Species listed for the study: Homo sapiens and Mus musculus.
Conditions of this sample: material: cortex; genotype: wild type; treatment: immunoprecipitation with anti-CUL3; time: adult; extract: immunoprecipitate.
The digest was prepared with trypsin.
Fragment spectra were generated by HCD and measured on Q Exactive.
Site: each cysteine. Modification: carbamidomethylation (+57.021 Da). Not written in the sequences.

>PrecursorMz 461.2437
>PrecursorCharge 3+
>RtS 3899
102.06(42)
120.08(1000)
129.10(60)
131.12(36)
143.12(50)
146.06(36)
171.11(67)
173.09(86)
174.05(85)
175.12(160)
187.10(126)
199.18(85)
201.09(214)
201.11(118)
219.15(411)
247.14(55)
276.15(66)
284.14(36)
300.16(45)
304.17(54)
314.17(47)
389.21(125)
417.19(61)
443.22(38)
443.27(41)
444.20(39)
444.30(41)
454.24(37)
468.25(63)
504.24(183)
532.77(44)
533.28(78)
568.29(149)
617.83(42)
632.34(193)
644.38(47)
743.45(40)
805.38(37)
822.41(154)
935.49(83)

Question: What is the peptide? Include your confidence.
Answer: FVAELW[+3.9949]KDVDR
ID confidence: 90%

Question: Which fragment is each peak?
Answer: 120.08 (immonium F), 219.15 (a2), 201.09 (internal-AE), 632.34 (y5), 504.24 (y4), 175.12 (y1), 822.41 (y6), 568.29 (y9^2), 389.21 (y3), 173.09 (internal-AE-CO), 935.49 (y7), 171.11 (internal-VA), 468.25 (y7^2), 247.14 (b2), 304.17 (internal-LW[+3.9949]), 143.12 (internal-VA-CO), 314.17 (internal-AEL), 300.16 (internal-VAE), 532.77 (y8^2), 102.06 (immonium E), 617.83 (y10^2), 805.38 (y6-NH3)

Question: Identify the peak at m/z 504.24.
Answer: m/z 504.24 represents y4, namely the last 4 residues (DVDR), charge 1+.

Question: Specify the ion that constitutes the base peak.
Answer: m/z 120.08, ion immonium F, the immonium ion of phenylalanine.

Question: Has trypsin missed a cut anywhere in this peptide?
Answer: 1, after K7.

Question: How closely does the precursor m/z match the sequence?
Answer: m/z calculated: 461.2419. Resulting error: +4.0 ppm.